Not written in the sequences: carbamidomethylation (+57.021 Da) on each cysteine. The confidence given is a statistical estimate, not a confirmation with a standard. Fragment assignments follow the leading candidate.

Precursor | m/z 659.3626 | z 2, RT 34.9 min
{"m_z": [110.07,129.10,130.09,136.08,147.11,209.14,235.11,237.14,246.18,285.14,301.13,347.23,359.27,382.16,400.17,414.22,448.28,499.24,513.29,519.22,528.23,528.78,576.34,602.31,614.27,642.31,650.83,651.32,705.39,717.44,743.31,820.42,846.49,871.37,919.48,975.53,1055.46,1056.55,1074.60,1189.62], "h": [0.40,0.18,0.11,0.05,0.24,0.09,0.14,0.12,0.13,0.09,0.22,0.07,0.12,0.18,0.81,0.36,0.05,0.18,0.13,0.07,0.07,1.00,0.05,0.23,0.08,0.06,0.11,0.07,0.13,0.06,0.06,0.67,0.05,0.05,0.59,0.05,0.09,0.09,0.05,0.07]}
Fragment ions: 717.44 is y(7), 846.49 is y(8), 975.53 is y(9), 1074.60 is y(10), 1189.62 is y(11), 1056.55 is b(10), 528.78 is b(10)²⁺
Peptide call: KDVEEGTILASR (good)
Modified residues: none | Molecular formula: C55H96N16O21 | Calculated mass: 1316.6936 Da | Precursor mass error: +12.9 ppm | Matched intensity: 19% | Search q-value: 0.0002 | Protein: Small ribosomal subunit biogenesis GTPase RsgA (rsgA, A0AAW9K713) | Measured neutral mass: 1316.711 Da | Order not shown by the fragments: G6-A10, S11-R12
Likely co-fragmented peptide: DFHVDEQTTVK/2 at m/z 659.83, with 147.11 is y(1), 246.18 is y(2), 347.23 is y(3), 400.17 is b(3), 448.28 is y(4), 499.24 is b(4), 576.34 is y(5), 614.27 is b(5), 705.39 is y(6), 743.31 is b(6), 820.42 is y(7), 871.37 is b(7), 919.48 is y(8)

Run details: Sample details: material: bacterial cells; medium: meat simulation medium; time: exponential growth phase. Enzymatic digestion was performed using trypsin. Instrument used: Q Exactive HF-X. Fragmentation used: HCD.